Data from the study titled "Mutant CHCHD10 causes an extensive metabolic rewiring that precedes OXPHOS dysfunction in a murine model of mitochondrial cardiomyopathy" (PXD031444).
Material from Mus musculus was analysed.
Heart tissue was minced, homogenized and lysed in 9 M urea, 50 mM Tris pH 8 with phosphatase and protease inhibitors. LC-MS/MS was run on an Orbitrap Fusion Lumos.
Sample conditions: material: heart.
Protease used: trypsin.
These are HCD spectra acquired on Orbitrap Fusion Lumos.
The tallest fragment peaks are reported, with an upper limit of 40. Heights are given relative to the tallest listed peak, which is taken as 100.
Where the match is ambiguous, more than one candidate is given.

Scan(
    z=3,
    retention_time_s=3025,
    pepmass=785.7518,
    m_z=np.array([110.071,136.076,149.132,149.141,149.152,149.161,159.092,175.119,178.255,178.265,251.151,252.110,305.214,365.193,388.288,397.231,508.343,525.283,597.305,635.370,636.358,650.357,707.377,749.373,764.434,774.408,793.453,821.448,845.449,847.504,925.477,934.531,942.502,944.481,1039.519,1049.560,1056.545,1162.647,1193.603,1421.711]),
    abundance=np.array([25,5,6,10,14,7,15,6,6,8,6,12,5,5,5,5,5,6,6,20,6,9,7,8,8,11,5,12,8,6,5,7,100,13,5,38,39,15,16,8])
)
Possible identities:
- SDK(tmtpro)WIDIHNPATNEVVGR	firm
Elemental formula: C97[13C]7H164N28[15N]2O32; Intensity explained: 79%; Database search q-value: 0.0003; Protein's organism: Mus musculus; Precursor neutral mass: 2354.234 Da
Fragment annotation:
y9 942.502
y10 1056.545
b6 1049.560
H immonium 110.071
b3 635.370
y11 1193.603
b7 1162.647
W immonium 159.092
int HN 252.110
b4 821.448
y7 774.408
b8 2+ 650.357
y13 1421.711
y8 845.449
b5 934.531
b9 2+ 707.377
y11 2+ 597.305
y1 175.119
b6 2+ 525.283
int DK(tmtpro)WI 847.504
int IH 251.151
y10-NH3 1039.519
a4 793.453
int IHN 365.193
intact tag 305.214
y9-NH3 925.477